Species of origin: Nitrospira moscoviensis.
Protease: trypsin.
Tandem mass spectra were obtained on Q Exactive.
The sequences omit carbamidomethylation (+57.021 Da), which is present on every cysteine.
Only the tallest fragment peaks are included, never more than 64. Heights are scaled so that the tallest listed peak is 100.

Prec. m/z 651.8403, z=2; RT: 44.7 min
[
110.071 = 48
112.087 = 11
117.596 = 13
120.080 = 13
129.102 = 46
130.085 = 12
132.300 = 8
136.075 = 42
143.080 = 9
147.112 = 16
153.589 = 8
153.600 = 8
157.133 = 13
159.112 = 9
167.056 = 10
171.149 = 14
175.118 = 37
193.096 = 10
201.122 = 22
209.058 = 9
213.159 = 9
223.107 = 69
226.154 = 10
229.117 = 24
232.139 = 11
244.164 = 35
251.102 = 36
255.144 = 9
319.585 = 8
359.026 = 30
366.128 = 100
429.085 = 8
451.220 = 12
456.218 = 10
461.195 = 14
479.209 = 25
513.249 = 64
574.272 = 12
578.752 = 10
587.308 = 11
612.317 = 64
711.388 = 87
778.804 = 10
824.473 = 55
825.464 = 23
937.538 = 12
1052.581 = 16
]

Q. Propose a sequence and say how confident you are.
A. SYDLLVVGSHGR
Estimated confidence: 0.99
Alternative assignments: none

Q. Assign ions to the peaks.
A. H immonium = 110.071 | R-NH3 immonium = 112.087 | Y immonium = 136.075 | y1 = 175.118 | internal-DL-CO = 201.122 | internal-LV = 213.159 | a2 = 223.107 | internal-DL = 229.117 | y2 = 232.139 | b2 = 251.102 | b3 = 366.128 | a4 = 451.220 | b4 = 479.209 | y5 = 513.249 | y6 = 612.317 | y7 = 711.388 | y8 = 824.473 | y10 = 1052.581

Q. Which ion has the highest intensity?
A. mz=366.128; ion=b3; description=the first 3 residues (SYD), charge 1+